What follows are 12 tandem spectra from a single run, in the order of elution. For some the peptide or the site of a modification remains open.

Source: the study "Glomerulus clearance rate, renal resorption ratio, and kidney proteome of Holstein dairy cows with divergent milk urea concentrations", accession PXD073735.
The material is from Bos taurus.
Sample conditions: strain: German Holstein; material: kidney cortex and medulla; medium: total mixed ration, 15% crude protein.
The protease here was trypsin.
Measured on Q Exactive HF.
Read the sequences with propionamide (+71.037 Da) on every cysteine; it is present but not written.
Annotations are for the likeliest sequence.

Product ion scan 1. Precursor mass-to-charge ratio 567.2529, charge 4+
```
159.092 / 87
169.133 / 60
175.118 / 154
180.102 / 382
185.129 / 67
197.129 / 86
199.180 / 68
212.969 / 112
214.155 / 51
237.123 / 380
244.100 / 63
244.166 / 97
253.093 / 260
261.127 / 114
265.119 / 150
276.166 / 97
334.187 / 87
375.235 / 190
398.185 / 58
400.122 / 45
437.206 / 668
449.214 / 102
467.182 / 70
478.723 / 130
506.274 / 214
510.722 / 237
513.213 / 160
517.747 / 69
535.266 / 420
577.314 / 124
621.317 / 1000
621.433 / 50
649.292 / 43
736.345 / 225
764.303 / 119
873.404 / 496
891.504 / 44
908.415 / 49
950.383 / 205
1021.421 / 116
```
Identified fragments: y1 +R = 175.12; y2 +T = 276.17; y3 +V = 375.24; y4 +M = 506.27; y5 +A = 577.31; b2 +TY = 265.12; a2 = 237.12
ID: TYFSCTSAHTSTGDGTAMVTR at M+1
Match probability: 0.90
Theoretical neutral mass: 2263.9838 Da
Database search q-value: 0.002
Taxon: Bos taurus

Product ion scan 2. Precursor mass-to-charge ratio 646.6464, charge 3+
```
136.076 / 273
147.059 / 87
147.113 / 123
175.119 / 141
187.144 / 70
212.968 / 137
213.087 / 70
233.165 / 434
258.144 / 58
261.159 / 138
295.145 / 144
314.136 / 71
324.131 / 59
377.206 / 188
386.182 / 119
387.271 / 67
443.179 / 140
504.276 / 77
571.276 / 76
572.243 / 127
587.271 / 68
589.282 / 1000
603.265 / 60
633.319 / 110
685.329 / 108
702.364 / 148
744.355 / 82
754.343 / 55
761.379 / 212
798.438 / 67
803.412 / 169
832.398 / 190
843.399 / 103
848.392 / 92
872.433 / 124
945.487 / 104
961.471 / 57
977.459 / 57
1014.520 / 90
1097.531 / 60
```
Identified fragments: y1 +K = 147.11; y3 +TE = 377.21; y5 +PD = 589.28; y5++ = 295.15; y6 +L = 702.36; y7 +T = 803.41; y8 +C = 977.46; b2 +LF = 261.16; b7 = 848.39; b8 +I = 961.47; y2-H2O = 258.14; y5-H2O = 571.28; a2 = 233.17; int(PD) = 213.09; int(PDT) = 314.14; int(PDTE) = 443.18
ID: LFTFH[+15.9949]ADICTLPDTEK
Match probability: 0.65

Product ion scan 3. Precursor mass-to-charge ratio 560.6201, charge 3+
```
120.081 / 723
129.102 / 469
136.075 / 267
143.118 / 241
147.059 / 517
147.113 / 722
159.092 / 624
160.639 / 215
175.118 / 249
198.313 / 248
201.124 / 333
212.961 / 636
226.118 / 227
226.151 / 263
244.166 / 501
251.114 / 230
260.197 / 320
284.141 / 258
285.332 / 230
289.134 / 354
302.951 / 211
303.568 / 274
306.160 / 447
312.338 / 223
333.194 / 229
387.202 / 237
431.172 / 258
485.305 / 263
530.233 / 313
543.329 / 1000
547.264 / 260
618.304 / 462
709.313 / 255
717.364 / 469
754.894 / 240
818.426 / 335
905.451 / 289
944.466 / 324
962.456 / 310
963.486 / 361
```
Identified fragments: y1 +K = 147.11; y2 +L = 260.20; y4 +PW = 543.33; y6 +TC = 818.43; y7 +S = 905.45; b4 = 547.26; b5 +A = 618.30; b6 +V = 717.36; b9 +GST = 962.46; y1-H2O = 129.10; b3-NH3 = 431.17; b4-NH3 = 530.23; b9-H2O = 944.47; a2 = 306.16; int(PW) = 284.14; imm(F) = 120.08; imm(W) = 159.09
ID: WFNVAVGSTCPWLK at M+1
Match probability: 0.99
Theoretical neutral mass: 1677.8337 Da
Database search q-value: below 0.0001

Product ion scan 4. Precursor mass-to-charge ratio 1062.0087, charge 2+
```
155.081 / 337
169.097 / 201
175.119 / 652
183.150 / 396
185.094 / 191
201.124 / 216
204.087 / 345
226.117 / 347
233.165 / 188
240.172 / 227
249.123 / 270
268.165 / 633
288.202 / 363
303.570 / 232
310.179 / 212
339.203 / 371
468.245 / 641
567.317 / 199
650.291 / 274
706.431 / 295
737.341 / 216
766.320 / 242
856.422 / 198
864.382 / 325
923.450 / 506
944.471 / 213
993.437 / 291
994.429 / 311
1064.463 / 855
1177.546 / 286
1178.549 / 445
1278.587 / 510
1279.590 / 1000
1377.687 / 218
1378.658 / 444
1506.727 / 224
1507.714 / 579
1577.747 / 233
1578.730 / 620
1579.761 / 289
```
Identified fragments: y1 +R = 175.12; y5 = 650.29; y7 +VD = 864.38; y8 +E = 993.44; y9 +A = 1064.46; y10 +I = 1177.55; y11 +T = 1278.59; y12 +V = 1377.69; y13 +E = 1506.73; y14 +A = 1577.75; b9 = 944.47; a2 = 249.12; int(PGL) = 268.17; int(PGLA) = 339.20; int(PGLAE) = 468.25; y10 13C = 1178.55; y11 13C = 1279.59
ID: EFPGLAEVTIAEVDCTAER at M+2
Match probability: 0.99
Theoretical neutral mass: 2120.0096 Da
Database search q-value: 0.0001
Taxon: Bos taurus

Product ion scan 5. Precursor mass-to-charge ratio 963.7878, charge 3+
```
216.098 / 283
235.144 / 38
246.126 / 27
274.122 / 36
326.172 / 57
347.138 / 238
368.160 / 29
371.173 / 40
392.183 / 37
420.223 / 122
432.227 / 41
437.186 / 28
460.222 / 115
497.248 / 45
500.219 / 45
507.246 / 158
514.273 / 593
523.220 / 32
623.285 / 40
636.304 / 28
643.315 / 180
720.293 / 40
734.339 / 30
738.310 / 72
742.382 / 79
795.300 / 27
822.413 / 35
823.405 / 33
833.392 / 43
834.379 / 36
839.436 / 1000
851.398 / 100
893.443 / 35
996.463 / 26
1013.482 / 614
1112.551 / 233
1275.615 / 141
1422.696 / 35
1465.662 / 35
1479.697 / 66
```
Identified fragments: y4 = 514.27; y5 +E = 643.32; y6 +V = 742.38; y7 +P = 839.44; y7++ = 420.22; y8 +C = 1013.48; y8++ = 507.25; y9 +V = 1112.55; y10 +Y = 1275.62; y12 +GF = 1479.70; b2 +SQ = 216.10; b3 +M = 347.14; b4 +I = 460.22; b5 +Y = 623.29; b6 +D = 738.31; b7 +I = 851.40; b13 = 1465.66; y4-NH3 = 497.25; y7-NH3 = 822.41; y8-NH3 = 996.46; b7-H2O = 833.39; a4 = 432.23; a7 = 823.41; int(VC-CO) = 246.13; int(VC) = 274.12; int(PVE) = 326.17; int(GFY) = 368.16; int(VCP) = 371.17; int(IYD) = 392.18; int(YVC) = 437.19; int(CPVE) = 500.22; int(MIYD) = 523.22
ID: SQMIYDIIDNSQGFYVCPVEPQNR at M+2
Match probability: 0.98
Theoretical neutral mass: 2886.3317 Da
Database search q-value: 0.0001
Taxon: Bos taurus

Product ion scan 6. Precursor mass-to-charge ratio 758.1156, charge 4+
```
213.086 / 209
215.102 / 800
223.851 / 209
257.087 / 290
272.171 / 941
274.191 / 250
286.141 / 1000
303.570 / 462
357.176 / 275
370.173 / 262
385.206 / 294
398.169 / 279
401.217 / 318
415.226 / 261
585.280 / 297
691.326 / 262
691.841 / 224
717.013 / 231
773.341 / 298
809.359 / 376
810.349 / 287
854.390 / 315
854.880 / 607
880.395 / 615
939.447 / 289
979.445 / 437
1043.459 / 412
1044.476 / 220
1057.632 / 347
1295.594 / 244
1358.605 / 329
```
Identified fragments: y2 +PR = 272.17; y3 +E = 401.22; y6 +M[+15.9949]NF = 809.36; y7 +A = 880.40; y8 +Y = 1043.46; y11 +SDL = 1358.61; b2 +DV = 215.10; b3 +A = 286.14; b4 +V = 385.21; b6 +AE = 585.28
ID: DVAVAELSQQGCSVIVSDLYAM[+15.9949]NFEPR at M+1
Match probability: 0.90
Theoretical neutral mass: 3027.4318 Da
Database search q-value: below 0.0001
Taxon: Bos taurus

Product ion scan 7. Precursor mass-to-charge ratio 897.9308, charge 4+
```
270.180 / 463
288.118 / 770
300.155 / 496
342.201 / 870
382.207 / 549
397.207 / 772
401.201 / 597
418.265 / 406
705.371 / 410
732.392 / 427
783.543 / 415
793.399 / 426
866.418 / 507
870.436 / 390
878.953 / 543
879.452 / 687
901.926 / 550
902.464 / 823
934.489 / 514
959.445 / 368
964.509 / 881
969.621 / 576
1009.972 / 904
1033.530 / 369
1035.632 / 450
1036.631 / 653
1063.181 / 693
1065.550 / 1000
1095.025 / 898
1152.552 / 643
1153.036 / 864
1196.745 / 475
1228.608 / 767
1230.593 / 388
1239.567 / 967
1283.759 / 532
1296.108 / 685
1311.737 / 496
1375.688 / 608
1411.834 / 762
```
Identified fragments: y7 = 732.39; y10 +MGI = 1033.53; y15++ = 866.42; y16++ +A = 901.93; y17++ +D = 959.45; y18++ +T = 1009.97; y20++ +GL = 1095.03; y21++ +D = 1152.55; y22++ +C = 1239.57; y23++ +L = 1296.11; y29+++ = 1063.18; b3 +IGE = 300.16; b4 +T = 401.20; int(GET) = 288.12; int(PLAD) = 397.21
ID: IGETPLADSILCDGLTDAFHNYHMGITAENVAK at M+1
Match probability: 0.90
Theoretical neutral mass: 3586.7072 Da
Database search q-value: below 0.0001
Taxon: Bos taurus

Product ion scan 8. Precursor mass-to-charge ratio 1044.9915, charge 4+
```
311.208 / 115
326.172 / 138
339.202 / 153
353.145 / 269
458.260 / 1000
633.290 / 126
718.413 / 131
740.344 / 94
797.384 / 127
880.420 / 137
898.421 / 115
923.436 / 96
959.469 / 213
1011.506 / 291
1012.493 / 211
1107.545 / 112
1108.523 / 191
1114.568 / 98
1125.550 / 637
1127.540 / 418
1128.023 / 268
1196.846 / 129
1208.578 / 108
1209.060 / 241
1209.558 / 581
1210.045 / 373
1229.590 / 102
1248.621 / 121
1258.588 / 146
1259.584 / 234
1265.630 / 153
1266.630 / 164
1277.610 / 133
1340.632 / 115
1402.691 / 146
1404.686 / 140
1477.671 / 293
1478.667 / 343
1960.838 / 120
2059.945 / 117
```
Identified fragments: y4 = 458.26; y6 +FI = 718.41; y11 = 1265.63; y12 +H = 1402.69; y19++ = 1127.54; y20++ +Y = 1209.06; y21++ +V = 1258.59; b3 +IPD = 326.17; b7 = 797.38; b8 +T = 898.42; b9 +L = 1011.51; b10 +N = 1125.55; y11-NH3 = 1248.62; b8-H2O = 880.42; b10-H2O = 1107.55; b10-NH3 = 1108.52; b14-H2O = 1477.67; b14-NH3 = 1478.67; y20++ 13C = 1209.56; y11 13C = 1266.63
ID: IPDPSTWTLNPDASYVYYCANETVHGVEFDFIPDVK at M+3
Match probability: 0.80
Other contenders: IPDPSTWTLNPDASYVYYCAN[+0.9840]ETVHGVEFDFIPDVK at M+2, 0.05
Taxon: Bos taurus

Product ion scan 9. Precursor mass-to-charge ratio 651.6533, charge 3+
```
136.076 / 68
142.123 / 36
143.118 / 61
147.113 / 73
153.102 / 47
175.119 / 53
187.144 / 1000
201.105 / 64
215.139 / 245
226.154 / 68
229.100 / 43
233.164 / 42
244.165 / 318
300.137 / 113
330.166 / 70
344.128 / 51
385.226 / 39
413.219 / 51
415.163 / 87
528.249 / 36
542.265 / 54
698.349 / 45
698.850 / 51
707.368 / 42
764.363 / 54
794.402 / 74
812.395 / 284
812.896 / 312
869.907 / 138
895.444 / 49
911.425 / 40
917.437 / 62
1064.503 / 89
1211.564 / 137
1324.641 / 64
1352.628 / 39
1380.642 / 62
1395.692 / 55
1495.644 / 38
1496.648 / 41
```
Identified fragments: nothing assigned
ID: no reliable match

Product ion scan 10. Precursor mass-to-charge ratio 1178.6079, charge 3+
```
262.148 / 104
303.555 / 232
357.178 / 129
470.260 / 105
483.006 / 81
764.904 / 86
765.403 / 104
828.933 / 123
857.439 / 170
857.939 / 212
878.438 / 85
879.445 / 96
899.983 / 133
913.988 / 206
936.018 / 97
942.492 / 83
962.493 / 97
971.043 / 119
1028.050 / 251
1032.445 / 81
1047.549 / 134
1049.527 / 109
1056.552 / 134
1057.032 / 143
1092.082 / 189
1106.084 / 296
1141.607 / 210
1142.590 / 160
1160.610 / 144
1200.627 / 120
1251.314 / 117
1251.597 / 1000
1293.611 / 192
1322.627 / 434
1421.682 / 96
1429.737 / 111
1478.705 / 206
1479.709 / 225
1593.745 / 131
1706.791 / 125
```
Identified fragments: y12 = 1251.60; y13 +A = 1322.63; y14 +V = 1421.68; y15 +G = 1478.71; y16 +N[+0.9840] = 1593.75; b4 = 357.18; b5 +I = 470.26; b14 = 1429.74; b15++ +V = 764.90; b16++ +Q = 828.93; b17++ +G = 857.44; b18++ +I = 913.99; b20++ +LN[+0.9840] = 1028.05; b21++ +G = 1056.55; b22++ +V = 1106.08; b23++ +A = 1141.61; b21-H2O++ = 1047.55; b15++ 13C = 765.40; b17++ 13C = 857.94; y15 13C = 1479.71
ID: DLAGILAHALETSHVQGILN[+0.9840]GVAPASSTTNAEFAR at M+1
Match probability: 0.90
Theoretical neutral mass: 3531.7958 Da
Taxon: Bos taurus

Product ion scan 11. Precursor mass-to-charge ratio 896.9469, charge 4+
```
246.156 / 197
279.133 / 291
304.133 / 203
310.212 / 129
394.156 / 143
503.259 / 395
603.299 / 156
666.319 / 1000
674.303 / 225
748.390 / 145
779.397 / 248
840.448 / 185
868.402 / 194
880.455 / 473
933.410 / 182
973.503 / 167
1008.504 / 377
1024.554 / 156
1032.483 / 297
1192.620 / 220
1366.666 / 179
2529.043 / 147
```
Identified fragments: y2 +AR = 246.16; y5 +GAE = 503.26; y6 +Y = 666.32; y7 +I = 779.40; y8 +T = 880.46; y9 +Q = 1008.50; y11 +AL = 1192.62; y12 +C = 1366.67; b3 +GM[+15.9949]V = 304.13; b8 = 933.41; b9 +V = 1032.48
ID: GM[+15.9949]VWNTDLVETLELQNLMLCALQTIYGAEAR at M+2
Match probability: 0.80
Other contenders: GM[+15.9949]VWNTDLVETLELQN[+0.9840]LMLCALQTIYGAEAR at M+1, 0.05
Taxon: Bos taurus

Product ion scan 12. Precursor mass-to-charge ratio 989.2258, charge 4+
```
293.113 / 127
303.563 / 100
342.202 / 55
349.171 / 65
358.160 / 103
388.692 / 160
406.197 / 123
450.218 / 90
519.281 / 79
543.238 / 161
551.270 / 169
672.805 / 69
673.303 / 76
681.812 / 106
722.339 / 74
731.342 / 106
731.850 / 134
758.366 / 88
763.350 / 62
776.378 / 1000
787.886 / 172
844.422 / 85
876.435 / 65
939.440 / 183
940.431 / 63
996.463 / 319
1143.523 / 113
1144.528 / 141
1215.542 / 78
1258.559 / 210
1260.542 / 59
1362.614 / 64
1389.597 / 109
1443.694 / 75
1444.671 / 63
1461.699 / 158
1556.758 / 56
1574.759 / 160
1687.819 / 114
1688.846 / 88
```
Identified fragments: y3 +DSK = 349.17; y4 +T = 450.22; y5 +T = 551.27; y7 +PQ = 776.38; y7++ = 388.69; y8 +Y = 939.44; y9 +G = 996.46; y10 +F = 1143.52; y11 +D = 1258.56; y12 +M = 1389.60; b10 = 1215.54; b11 +F = 1362.61; b11++ = 681.81; b12++ +V = 731.34; b13 +I = 1574.76; b13++ = 787.89; b14++ +I = 844.42; y7-H2O = 758.37; b11-H2O++ = 672.81; b11-NH3++ = 673.30; b12-H2O++ = 722.34; b13-H2O = 1556.76; int(YE) = 293.11; int(LLD) = 342.20; int(LDE) = 358.16; int(IYE) = 406.20; int(IIYE) = 519.28; int(PQTTD) = 543.24; b12++ 13C = 731.85; y10 13C = 1144.53
ID: ELEEESIRDNFVIIYELLDELMDFGYPQTTDSK at M+2
Match probability: 0.90
Theoretical neutral mass: 3950.8659 Da
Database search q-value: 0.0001
Taxon: Bos taurus